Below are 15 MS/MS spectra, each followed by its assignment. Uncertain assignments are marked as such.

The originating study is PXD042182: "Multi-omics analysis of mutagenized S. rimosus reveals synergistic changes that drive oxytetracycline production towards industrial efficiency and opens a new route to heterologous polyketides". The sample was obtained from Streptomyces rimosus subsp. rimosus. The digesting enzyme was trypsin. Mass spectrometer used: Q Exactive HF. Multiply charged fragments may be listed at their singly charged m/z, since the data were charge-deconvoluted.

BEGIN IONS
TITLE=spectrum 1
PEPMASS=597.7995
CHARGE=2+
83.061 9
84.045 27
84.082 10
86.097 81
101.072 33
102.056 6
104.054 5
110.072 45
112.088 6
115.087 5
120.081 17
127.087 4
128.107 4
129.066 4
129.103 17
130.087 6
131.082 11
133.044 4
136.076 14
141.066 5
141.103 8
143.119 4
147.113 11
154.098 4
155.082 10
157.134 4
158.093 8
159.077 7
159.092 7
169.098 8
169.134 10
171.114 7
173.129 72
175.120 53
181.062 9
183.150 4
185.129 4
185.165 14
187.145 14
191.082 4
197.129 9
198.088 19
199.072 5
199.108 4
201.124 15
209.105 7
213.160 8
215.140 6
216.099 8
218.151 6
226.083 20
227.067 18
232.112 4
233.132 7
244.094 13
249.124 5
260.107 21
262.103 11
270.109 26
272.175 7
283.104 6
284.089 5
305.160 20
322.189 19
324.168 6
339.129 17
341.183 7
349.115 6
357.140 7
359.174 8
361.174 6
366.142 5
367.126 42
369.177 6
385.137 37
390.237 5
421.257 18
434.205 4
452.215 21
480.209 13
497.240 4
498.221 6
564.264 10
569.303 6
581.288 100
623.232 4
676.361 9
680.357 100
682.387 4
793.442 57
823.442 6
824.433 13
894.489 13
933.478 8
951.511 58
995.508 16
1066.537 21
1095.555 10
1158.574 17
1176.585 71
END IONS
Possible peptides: {"QDGTLVC[Carbamidomethyl]VFR": "99%"}
Annotated peaks: 84.05: immonium Q-NH3, 86.10: immonium L/I, 101.07: a1, 112.09: immonium R-NH3, 120.08: immonium F, 131.08: internal-GT-CO, 133.04: immonium C(cam), 141.07: internal-GT-H2O, 158.09: y1-NH3, 159.08: internal-GT, 175.12: y1, 185.17: internal-LV-CO, 187.15: internal-TL-CO, 197.13: internal-TL-H2O, 213.16: internal-LV, 215.14: internal-TL, 216.10: a2, 226.08: b2-H2O, 227.07: b2-NH3, 232.11: internal-VC[Carbamidomethyl]-CO, 244.09: b2, 260.11: internal-VC[Carbamidomethyl], 283.10: b3-H2O, 284.09: b3-NH3, 305.16: y2-NH3, 322.19: y2, 359.17: internal-VC[Carbamidomethyl]V, 385.14: b4-NH3, 421.26: y3, 497.24: b5-H2O, 498.22: b5-NH3, 564.26: y4-NH3, 581.29: y4, 680.36: y5, 793.44: y6, 894.49: y7, 951.51: y8, 1066.54: y9

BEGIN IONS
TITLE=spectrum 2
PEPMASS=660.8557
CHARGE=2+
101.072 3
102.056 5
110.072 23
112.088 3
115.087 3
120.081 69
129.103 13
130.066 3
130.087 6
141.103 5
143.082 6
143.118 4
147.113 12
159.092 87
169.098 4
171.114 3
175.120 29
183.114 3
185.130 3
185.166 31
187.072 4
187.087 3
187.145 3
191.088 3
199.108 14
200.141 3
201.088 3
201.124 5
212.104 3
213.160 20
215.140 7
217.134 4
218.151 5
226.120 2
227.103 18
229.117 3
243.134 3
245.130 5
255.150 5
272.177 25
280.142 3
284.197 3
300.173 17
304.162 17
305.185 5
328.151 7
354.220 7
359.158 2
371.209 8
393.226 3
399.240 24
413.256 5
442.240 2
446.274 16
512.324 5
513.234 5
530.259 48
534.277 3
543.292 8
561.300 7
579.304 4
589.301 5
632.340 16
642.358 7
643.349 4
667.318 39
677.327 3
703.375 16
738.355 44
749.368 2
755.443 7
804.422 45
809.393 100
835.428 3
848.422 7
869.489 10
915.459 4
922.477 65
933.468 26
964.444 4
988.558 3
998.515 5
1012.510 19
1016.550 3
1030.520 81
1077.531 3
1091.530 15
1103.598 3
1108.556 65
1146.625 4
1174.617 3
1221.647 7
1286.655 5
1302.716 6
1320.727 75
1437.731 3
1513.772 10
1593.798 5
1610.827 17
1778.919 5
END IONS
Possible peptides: {"VLWLAAHPEER": "99%"}
Annotated peaks: 102.06: immonium E, 110.07: immonium H, 112.09: immonium R-NH3, 115.09: internal-AA-CO, 143.08: internal-AA, 159.09: immonium W, 175.12: y1, 185.13: internal-LA, 185.17: a2, 199.11: internal-PE-CO, 213.16: b2, 227.10: internal-PE, 272.18: internal-LW-CO, 280.14: internal-AAH, 300.17: internal-LW, 304.16: y2, 371.21: internal-WLA, 393.23: internal-LAAH, 399.24: b3, 413.26: internal-LWL, 512.32: b4, 513.23: y4-NH3, 530.26: y4, 667.32: y5, 738.36: y6, 809.39: y7, 922.48: y8, 1091.53: y9-NH3, 1108.56: y9, 1221.65: y10

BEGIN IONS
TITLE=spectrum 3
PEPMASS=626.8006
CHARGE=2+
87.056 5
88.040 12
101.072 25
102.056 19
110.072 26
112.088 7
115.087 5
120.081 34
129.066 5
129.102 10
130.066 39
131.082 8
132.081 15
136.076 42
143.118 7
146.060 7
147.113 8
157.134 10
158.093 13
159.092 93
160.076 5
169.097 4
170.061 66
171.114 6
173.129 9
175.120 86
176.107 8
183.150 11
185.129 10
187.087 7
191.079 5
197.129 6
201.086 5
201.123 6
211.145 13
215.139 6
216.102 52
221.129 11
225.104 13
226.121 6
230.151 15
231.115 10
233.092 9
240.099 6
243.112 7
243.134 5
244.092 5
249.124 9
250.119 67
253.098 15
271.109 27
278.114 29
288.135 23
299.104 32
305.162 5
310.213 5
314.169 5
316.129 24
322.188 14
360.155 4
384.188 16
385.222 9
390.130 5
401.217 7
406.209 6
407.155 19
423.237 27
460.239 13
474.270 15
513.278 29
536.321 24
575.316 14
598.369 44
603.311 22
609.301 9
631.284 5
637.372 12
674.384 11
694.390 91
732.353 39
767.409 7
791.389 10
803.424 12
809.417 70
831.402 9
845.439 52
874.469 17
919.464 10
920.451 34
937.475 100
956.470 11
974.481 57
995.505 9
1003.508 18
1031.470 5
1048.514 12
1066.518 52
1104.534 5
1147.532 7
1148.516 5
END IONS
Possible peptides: {"WEQDGTLTFR": "99%"}
Annotated peaks: 88.04: immonium D, 101.07: immonium Q, 102.06: immonium E, 112.09: immonium R-NH3, 120.08: immonium F, 158.09: y1-NH3, 159.09: immonium W, 175.12: y1, 288.14: a2, 305.16: y2-NH3, 316.13: b2, 322.19: y2, 406.21: y3-NH3, 423.24: y3, 460.24: y8-H2O²⁺, 536.32: y4, 637.37: y5, 694.39: y6, 809.42: y7, 919.46: y8-H2O, 920.45: y8-NH3, 937.48: y8, 1048.51: y9-H2O, 1066.52: y9

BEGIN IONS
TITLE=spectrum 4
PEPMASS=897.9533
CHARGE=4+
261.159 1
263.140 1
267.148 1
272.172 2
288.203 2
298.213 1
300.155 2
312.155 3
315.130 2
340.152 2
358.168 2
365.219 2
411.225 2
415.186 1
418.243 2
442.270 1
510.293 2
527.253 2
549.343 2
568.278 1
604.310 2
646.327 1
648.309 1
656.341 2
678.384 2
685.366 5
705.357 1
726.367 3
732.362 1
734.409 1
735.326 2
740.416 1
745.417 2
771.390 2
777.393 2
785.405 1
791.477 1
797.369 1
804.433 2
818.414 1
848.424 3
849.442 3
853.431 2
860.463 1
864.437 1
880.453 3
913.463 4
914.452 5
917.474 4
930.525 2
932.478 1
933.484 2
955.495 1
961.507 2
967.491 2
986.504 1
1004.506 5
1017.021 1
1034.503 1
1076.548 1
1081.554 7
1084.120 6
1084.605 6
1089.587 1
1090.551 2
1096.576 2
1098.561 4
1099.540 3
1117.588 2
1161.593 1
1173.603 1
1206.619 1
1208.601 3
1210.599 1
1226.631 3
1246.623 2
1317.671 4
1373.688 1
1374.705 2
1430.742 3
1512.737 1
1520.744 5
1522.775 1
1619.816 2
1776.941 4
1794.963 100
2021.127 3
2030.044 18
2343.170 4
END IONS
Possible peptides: {"EIDLDASAVLFAGQEPVDVVFFQHLISDDGSVR": "90%"}
Annotated peaks: 300.16: internal-LDA, 312.16: internal-PVD, 315.13: internal-GQE, 340.15: b3-H2O, 358.17: b3, 411.23: internal-PVDV, 415.19: internal-DLDA, 418.24: y4, 510.29: internal-PVDVV, 648.31: y6, 735.33: y7, 797.37: b8-H2O, 848.42: y8, 914.45: b9, 917.47: y16²⁺, 961.51: y9, 1081.55: y10-NH3, 1098.56: y10, 1208.60: y11-H2O, 1226.63: y11, 1373.69: y12, 1430.74: b14, 1520.74: y13, 1619.82: y14, 2030.04: y18

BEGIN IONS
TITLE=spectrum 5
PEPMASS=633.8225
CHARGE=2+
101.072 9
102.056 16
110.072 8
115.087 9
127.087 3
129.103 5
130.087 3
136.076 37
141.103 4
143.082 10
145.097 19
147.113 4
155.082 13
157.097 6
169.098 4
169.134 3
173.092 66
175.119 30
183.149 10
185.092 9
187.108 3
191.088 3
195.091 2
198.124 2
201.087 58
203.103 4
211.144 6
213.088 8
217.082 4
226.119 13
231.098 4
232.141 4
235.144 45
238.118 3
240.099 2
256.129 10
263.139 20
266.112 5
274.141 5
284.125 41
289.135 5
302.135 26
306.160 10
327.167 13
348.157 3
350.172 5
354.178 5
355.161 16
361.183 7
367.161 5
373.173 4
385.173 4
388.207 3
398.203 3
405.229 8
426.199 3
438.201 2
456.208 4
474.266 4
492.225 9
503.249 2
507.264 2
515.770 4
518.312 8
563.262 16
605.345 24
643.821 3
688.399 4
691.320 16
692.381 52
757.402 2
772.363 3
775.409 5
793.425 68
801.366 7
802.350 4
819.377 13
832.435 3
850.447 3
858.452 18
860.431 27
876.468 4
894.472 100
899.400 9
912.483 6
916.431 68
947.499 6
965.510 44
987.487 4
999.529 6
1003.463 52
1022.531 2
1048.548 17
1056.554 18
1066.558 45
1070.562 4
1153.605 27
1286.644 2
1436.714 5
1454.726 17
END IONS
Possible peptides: {"AETATTSSLVMR": "99%"}
Annotated peaks: 102.06: immonium E, 173.09: a2, 175.12: y1, 185.09: internal-TT-H2O, 201.09: b2, 203.10: internal-TT, 213.09: internal-ET-H2O, 231.10: internal-ET, 274.14: a3, 284.13: b3-H2O, 289.14: y2-NH3, 302.14: b3, 306.16: y2, 355.16: b4-H2O, 373.17: b4, 388.21: y3-NH3, 405.23: y3, 456.21: b5-H2O, 518.31: y4, 605.35: y5, 692.38: y6, 775.41: y7-H2O, 793.43: y7, 876.47: y8-H2O, 894.47: y8, 947.50: y9-H2O, 965.51: y9, 1048.55: y10-H2O, 1066.56: y10

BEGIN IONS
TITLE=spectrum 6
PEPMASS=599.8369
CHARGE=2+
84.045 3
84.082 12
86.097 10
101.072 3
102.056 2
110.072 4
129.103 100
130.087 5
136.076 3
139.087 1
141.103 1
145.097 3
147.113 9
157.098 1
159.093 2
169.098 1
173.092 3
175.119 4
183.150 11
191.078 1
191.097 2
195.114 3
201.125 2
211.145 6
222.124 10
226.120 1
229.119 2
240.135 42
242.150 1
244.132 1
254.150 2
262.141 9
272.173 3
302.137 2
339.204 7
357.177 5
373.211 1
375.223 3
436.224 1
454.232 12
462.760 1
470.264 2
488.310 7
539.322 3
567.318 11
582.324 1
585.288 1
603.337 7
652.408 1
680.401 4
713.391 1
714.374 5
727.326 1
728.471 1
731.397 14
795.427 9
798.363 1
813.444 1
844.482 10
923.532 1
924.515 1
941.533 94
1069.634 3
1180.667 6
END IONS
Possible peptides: {"EKPLQDLLDK": "99%"}
Annotated peaks: 84.05: immonium E-H2O, 84.08: immonium K-NH3, 86.10: immonium L/I, 101.07: immonium Q, 102.06: a1, 129.10: y1-H2O, 130.09: y1-NH3, 147.11: y1, 183.15: internal-PL-CO, 201.13: internal-DL-CO, 211.15: internal-PL, 229.12: internal-DL, 240.14: b2-H2O, 242.15: internal-LQ, 244.13: y2-H2O, 262.14: y2, 339.20: internal-PLQ, 357.18: internal-LQD, 375.22: y3, 454.23: internal-PLQD, 462.76: y8-NH3²⁺, 470.26: internal-LQDL, 488.31: y4, 567.32: internal-PLQDL, 603.34: y5, 680.40: internal-PLQDLL, 713.39: y6-H2O, 714.37: y6-NH3, 731.40: y6, 844.48: y7, 923.53: y8-H2O, 924.52: y8-NH3, 941.53: y8, 1069.63: y9

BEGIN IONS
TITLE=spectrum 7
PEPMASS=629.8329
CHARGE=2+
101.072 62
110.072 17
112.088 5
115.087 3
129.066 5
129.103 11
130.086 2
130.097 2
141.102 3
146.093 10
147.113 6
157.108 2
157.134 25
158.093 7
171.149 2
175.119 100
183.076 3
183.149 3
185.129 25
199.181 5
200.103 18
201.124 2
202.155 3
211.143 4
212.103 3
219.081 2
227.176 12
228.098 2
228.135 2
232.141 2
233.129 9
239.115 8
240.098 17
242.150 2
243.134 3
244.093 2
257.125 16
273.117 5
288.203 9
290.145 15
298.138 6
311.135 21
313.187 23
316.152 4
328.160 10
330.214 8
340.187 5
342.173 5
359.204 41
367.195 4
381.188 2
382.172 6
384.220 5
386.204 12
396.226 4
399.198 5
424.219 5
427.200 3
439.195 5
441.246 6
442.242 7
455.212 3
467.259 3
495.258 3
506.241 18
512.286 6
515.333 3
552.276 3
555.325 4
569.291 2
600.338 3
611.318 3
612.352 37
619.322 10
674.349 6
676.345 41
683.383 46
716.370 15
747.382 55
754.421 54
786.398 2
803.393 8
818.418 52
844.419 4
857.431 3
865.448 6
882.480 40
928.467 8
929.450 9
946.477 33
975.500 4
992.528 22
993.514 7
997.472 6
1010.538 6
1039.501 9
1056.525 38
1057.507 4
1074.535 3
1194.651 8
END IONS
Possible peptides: {"LAQQAAGLM[Oxidation]PSR": "99%"}
Annotated peaks: 101.07: immonium Q, 112.09: immonium R-NH3, 129.07: internal-AG, 157.11: y1-H2O, 157.13: a2, 158.09: y1-NH3, 175.12: y1, 185.13: b2, 200.10: internal-AQ, 242.15: internal-AGL, 257.13: internal-QQ, 313.19: b3, 328.16: internal-AQQ, 342.17: y3-NH3, 359.20: y3, 399.20: internal-AQQA, 424.22: b4-NH3, 441.25: b4, 442.24: y4-CH4SO, 495.26: b5-NH3, 506.24: y4, 512.29: b5, 555.33: y5-CH4SO, 619.32: y5, 676.35: y6, 683.38: y7-CH4SO, 747.38: y7, 754.42: y8-CH4SO, 818.42: y8, 882.48: y9-CH4SO, 928.47: y9-H2O, 929.45: y9-NH3, 946.48: y9, 1010.54: y10-CH4SO, 1056.53: y10-H2O, 1057.51: y10-NH3, 1074.54: y10

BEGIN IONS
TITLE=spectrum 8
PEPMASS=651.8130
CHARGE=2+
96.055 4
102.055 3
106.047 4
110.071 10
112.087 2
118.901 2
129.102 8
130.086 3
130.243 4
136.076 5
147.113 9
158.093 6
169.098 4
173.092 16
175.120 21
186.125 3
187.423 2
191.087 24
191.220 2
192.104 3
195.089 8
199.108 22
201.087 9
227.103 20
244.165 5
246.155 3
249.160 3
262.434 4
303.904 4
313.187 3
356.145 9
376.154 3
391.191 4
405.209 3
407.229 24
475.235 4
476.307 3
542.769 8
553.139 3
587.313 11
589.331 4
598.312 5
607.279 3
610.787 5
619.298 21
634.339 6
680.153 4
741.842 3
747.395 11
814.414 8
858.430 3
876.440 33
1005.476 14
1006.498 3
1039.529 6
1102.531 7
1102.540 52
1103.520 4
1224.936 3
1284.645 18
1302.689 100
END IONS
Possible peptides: {"AEPEEGTGATAAAK": "90%"}
Annotated peaks: 102.06: immonium E, 129.10: y1-H2O, 130.09: y1-NH3, 147.11: y1, 173.09: a2, 201.09: b2, 356.15: internal-EPE, 542.77: y12-H2O²⁺, 589.33: y7, 747.40: y9, 858.43: y10-H2O, 876.44: y10, 1005.48: y11, 1102.54: y12

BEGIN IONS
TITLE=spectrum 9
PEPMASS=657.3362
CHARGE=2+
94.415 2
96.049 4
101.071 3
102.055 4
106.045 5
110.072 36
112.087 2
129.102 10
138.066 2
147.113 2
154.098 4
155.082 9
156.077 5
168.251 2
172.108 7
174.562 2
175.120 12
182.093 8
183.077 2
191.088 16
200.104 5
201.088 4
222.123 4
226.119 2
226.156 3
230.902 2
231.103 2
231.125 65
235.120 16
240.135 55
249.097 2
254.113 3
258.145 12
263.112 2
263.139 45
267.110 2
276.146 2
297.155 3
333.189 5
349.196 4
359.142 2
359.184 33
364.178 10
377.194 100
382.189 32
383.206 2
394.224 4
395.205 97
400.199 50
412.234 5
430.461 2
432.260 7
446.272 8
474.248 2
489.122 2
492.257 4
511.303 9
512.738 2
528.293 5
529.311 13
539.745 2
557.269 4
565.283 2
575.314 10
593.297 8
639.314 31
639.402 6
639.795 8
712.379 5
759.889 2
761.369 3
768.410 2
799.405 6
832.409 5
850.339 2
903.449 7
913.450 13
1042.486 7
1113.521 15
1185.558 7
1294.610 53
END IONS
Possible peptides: {"KGPGAAATAGYGHR": "55%"}
Annotated peaks: 110.07: immonium H, 112.09: immonium R-NH3, 175.12: y1, 593.30: y13²⁺, 761.37: y7, 832.41: y8, 903.45: y9, 1185.56: y13

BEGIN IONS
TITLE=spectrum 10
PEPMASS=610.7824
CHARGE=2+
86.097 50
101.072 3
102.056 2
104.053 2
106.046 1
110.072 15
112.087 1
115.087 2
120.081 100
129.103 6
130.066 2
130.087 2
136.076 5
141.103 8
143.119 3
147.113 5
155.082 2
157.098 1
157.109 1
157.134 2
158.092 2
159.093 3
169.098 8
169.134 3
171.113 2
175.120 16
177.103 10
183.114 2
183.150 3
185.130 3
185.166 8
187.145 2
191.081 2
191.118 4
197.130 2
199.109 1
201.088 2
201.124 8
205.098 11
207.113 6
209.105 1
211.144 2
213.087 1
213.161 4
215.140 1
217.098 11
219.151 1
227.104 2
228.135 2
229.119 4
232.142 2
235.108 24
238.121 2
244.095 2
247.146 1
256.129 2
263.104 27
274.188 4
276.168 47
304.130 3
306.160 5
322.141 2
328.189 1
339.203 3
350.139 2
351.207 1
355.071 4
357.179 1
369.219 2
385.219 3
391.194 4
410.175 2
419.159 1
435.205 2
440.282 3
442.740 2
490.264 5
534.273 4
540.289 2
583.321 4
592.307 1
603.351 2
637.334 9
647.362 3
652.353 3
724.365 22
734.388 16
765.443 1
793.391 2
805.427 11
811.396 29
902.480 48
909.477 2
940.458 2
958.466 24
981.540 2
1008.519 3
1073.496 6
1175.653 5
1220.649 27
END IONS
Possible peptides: {"FDFSSFVDTR": "99%"}
Annotated peaks: 112.09: immonium R-NH3, 120.08: immonium F, 157.11: y1-H2O, 158.09: y1-NH3, 175.12: y1, 219.15: internal-FV-CO, 235.11: a2, 247.15: internal-FV, 263.10: b2, 276.17: y2, 304.13: internal-FSS-H2O, 322.14: internal-FSS, 391.19: y3, 410.18: b3, 490.26: y4, 637.33: y5, 724.37: y6, 793.39: y7-H2O, 811.40: y7, 940.46: y8-H2O, 958.47: y8, 1073.50: y9

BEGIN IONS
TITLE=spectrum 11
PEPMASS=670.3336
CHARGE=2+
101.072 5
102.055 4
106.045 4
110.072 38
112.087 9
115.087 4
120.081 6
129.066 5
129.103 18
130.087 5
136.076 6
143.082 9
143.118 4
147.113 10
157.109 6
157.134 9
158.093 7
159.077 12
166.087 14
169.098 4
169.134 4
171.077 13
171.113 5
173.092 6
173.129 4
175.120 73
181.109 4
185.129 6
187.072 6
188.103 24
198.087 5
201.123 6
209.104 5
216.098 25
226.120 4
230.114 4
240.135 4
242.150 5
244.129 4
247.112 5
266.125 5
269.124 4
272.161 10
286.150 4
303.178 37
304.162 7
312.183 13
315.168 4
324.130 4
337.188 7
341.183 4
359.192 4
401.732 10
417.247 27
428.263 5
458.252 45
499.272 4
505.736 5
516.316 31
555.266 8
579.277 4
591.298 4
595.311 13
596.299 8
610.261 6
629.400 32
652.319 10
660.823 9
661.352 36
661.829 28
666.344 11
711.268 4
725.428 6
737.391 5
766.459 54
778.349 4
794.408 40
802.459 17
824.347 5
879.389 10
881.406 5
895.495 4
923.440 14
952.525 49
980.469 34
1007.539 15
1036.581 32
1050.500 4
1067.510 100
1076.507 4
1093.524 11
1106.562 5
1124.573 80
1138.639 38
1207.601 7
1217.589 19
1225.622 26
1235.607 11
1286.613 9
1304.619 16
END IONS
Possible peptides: {"NTGDGEHLVLER": "99%"}
Annotated peaks: 102.06: immonium E, 110.07: immonium H, 112.09: immonium R-NH3, 157.11: y1-H2O, 158.09: y1-NH3, 175.12: y1, 188.10: a2, 198.09: b2-H2O, 216.10: b2, 286.15: y2-H2O, 304.16: y2, 324.13: internal-GEH, 417.25: y3, 516.32: y4, 629.40: y5, 661.83: p-NH3²⁺, 711.27: b7, 766.46: y6, 895.50: y7, 952.53: y8, 1106.56: y10-H2O, 1124.57: y10, 1207.60: y11-H2O, 1225.62: y11

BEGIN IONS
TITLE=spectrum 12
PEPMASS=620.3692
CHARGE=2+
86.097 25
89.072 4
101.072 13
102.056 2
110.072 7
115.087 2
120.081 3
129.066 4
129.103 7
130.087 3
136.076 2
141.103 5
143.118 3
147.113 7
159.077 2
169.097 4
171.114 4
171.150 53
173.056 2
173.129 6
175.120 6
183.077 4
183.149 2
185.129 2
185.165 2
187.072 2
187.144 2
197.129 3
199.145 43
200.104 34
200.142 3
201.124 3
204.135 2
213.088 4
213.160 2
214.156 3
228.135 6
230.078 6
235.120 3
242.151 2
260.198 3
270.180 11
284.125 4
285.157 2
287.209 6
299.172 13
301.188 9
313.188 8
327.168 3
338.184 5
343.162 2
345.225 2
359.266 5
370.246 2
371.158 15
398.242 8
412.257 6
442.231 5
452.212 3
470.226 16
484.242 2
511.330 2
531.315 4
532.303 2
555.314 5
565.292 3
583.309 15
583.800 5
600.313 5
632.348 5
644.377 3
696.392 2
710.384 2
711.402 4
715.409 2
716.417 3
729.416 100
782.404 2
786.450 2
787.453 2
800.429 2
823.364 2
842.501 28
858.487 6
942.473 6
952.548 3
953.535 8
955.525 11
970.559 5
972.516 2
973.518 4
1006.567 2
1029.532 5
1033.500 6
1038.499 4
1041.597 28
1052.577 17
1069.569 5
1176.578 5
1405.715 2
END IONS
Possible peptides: {"VVAQLPTGDVIK": "99%"}
Annotated peaks: 86.10: immonium L/I, 101.07: immonium Q, 129.10: y1-H2O, 130.09: y1-NH3, 143.12: internal-VA-CO, 147.11: y1, 159.08: internal-TG, 171.11: internal-VA, 171.15: a2, 173.06: internal-GD, 185.17: internal-VI-CO, 199.15: b2, 200.10: internal-AQ, 213.16: internal-VI, 214.16: internal-QL-CO, 242.15: internal-QL, 260.20: y2, 270.18: b3, 299.17: internal-VAQ, 313.19: internal-AQL, 359.27: y3, 370.25: a4, 371.16: internal-PTGD, 398.24: b4, 412.26: internal-VAQL, 470.23: internal-PTGDV, 511.33: b5, 531.32: y5, 583.31: internal-PTGDVI, 711.40: y7-H2O, 729.42: y7, 842.50: y8, 952.55: y9-H2O, 953.54: y9-NH3, 970.56: y9, 1041.60: y10

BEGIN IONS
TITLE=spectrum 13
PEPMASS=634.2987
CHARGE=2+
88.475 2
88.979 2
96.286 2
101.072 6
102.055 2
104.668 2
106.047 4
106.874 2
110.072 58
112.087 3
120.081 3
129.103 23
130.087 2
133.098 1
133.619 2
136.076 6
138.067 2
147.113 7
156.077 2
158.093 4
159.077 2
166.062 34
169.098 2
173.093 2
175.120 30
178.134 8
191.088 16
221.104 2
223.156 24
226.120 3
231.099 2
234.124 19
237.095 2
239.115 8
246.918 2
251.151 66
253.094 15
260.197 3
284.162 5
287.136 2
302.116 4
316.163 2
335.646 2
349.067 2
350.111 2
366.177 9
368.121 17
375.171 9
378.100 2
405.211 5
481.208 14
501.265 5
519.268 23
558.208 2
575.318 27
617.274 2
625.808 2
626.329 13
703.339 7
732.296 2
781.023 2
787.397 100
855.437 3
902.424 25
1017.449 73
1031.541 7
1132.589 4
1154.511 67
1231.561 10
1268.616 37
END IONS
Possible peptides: {"LHDDPDAVTER": "99%"}
Annotated peaks: 102.06: immonium E, 110.07: immonium H, 112.09: immonium R-NH3, 158.09: y1-NH3, 175.12: y1, 223.16: a2, 231.10: internal-TE, 251.15: b2, 253.09: internal-HD, 287.14: y2-NH3, 366.18: b3, 368.12: internal-HDD, 405.21: y3, 481.21: b4, 575.32: y5, 787.40: y7, 902.42: y8, 1017.45: y9, 1154.51: y10

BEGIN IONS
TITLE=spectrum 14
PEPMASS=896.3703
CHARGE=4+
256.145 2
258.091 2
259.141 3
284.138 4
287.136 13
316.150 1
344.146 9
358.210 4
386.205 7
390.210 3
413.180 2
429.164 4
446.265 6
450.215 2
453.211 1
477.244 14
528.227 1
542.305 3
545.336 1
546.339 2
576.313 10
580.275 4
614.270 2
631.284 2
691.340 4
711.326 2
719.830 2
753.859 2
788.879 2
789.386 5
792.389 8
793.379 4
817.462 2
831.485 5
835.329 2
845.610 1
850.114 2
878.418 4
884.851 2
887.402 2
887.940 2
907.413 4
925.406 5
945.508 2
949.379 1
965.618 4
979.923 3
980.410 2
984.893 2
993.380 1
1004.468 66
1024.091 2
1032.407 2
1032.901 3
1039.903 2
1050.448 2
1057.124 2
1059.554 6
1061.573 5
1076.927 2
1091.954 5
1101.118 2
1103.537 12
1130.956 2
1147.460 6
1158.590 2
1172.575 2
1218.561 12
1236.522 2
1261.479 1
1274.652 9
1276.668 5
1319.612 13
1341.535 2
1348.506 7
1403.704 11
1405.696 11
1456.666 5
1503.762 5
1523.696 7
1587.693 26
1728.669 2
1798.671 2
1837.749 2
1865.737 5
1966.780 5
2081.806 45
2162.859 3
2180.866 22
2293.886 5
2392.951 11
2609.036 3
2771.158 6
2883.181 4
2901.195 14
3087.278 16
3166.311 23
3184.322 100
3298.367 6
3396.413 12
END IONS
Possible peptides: {"DAPDPWEGRSPDEGDDEEEHTDVPDTDVSGTGR": "99%"}
Annotated peaks: 256.15: internal-PW-CO, 284.14: internal-PW, 316.15: internal-TDV, 390.21: y4, 413.18: internal-PWE, 429.16: internal-SPDE, 453.21: internal-HTDV, 477.24: y5, 576.31: y6, 691.34: y7, 719.83: y14-H2O²⁺, 792.39: y8, 907.41: y9, 979.92: y18²⁺, 1004.47: y10, 1103.54: y11, 1218.56: y12, 1319.61: y13, 1456.67: y14, 2883.18: y27-H2O, 2901.20: y27, 3087.28: y28, 3166.31: y29-H2O, 3184.32: y29, 3396.41: y31

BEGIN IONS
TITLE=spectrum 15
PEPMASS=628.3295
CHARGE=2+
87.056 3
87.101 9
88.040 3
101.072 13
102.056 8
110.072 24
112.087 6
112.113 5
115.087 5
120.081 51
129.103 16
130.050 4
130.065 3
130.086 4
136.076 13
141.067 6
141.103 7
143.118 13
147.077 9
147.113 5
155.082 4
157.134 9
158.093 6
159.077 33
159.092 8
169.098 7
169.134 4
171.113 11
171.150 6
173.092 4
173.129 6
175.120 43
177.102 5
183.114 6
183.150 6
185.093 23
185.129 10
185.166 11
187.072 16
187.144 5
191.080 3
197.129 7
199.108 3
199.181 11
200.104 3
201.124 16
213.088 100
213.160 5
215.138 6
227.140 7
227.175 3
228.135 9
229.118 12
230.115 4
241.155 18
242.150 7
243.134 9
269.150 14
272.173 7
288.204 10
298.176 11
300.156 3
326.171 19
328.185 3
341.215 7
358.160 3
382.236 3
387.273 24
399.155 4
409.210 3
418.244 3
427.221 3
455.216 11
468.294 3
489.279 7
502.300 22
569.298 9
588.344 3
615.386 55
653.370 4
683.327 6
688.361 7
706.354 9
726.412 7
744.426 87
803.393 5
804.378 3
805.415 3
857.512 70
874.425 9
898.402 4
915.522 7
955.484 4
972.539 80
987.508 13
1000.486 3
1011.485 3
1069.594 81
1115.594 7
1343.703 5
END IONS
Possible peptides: {"DAPDIELDVLR": "99%"}
Annotated peaks: 88.04: a1, 102.06: immonium E, 112.09: immonium R-NH3, 141.10: internal-AP-CO, 158.09: y1-NH3, 159.08: a2, 169.10: internal-AP, 175.12: y1, 185.09: internal-PD-CO, 185.17: internal-VL-CO, 187.07: b2, 201.12: internal-DI-CO, 213.09: internal-PD, 213.16: internal-VL, 215.14: internal-IE-CO, 229.12: internal-DI, 243.13: internal-IE, 288.20: y2, 326.17: internal-PDI, 328.19: internal-LDV, 358.16: internal-DIE, 387.27: y3, 399.16: b4, 455.22: internal-PDIE, 502.30: y4, 615.39: y5, 683.33: internal-PDIELD, 726.41: y6-H2O, 744.43: y6, 857.51: y7, 972.54: y8, 1069.59: y9